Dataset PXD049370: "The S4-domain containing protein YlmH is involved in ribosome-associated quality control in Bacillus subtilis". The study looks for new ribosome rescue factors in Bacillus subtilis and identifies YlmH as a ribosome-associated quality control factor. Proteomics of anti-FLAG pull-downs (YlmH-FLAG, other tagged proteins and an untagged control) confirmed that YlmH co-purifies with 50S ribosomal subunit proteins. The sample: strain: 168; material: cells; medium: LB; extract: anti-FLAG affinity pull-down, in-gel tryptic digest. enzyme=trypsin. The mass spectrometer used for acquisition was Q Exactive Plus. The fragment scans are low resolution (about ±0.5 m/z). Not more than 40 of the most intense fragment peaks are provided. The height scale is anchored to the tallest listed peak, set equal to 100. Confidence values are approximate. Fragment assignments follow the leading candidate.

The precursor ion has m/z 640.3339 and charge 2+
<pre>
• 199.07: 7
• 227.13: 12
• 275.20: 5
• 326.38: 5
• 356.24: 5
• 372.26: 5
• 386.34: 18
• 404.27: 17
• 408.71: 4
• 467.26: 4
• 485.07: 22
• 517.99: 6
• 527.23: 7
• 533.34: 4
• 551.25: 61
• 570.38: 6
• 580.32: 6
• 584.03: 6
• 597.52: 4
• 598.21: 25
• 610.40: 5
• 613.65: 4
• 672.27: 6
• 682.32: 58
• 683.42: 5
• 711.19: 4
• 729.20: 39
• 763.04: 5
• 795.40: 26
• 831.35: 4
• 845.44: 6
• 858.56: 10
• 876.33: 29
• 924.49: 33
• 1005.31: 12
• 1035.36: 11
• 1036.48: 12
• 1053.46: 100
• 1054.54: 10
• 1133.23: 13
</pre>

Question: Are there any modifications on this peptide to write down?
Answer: The answer is no.

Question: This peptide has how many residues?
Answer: 10 residues in total.

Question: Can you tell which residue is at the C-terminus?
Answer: K (lysine).

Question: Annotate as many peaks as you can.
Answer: y2+ +QK 275.20; y3+ +E 404.27; y4+ +F 551.25; y5+ +M 682.32; y6+ +I 795.40; y7+ +E 924.49; y8+ +E 1053.46; y8++ 527.23; y9++ +I 584.03; b2+ +II 227.13; b3+ +E 356.24; b4+ +E 485.07; b5+ +I 598.21; b6+ +M 729.20; b7+ +F 876.33; b8+ +E 1005.31; b9+ +Q 1133.23; y3-H2O+ 386.34; y4-H2O+ 533.34; y8-H2O+ 1035.36; y8-NH3+ 1036.48; b4-H2O+ 467.26; b5-H2O+ 580.32; b6-H2O+ 711.19; b7-H2O+ 858.56; a2+ 199.07; a5+ 570.38; y5+ iso1 683.42; y8+ iso1 1054.54

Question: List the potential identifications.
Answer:
  IIEEIMFEQK [confident]

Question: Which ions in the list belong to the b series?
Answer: b2, b3, b4, b5, b6, b7, b8 and b9.